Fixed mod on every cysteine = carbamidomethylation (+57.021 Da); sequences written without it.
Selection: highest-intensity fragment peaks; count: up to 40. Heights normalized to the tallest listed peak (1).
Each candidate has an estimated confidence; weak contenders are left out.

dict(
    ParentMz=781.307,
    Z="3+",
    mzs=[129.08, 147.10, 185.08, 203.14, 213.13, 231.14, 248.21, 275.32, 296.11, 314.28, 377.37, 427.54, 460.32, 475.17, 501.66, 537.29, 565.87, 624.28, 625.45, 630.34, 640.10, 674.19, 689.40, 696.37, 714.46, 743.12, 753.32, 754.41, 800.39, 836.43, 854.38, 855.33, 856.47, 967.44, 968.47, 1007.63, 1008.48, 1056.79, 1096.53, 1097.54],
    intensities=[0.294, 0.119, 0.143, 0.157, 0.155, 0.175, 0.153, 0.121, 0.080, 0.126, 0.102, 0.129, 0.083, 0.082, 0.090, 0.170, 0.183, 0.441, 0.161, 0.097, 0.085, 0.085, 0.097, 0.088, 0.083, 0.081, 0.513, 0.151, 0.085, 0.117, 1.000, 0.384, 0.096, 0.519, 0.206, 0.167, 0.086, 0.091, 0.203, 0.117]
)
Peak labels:
mz,ion
147.10,y1 +K
248.21,y2 +T
537.29,y4 +CE
624.28,y5 +S
753.32,y6 +E
854.38,y7 +T
967.44,y8 +L
1096.53,y9 +E
1056.79,y17^2+
231.14,b2 +ET
129.08,y1-H2O
836.43,y7-H2O
1007.63,y17-H3PO4^2+
213.13,b2-H2O
689.40,b6-H3PO4
203.14,a2
377.37,y3 or y6^2+
625.45,y5 M+1
754.41,y6 M+1
855.33,y7 M+1
968.47,y8 M+1
1097.54,y9 M+1
Likeliest peptide: ETTCS(+79.97)KESNEELTESCETK, uncertain, 45%; else ETTCSKES(+79.97)NEELTESCETK, uncertain, 40%; else ETT(+79.97)CSKESNEELTESCETK, outside chance, 15%
The fragments leave the site open.
Neutral mass: 2340.899 Da

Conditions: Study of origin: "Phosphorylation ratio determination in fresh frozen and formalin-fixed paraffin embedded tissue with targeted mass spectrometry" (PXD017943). Taxonomy: Homo sapiens. The sample: material: fresh frozen brain tissue; clinical group: normal brain. The peptides were measured on Orbitrap Fusion Lumos. Fragment tolerance: 0.5 m/z.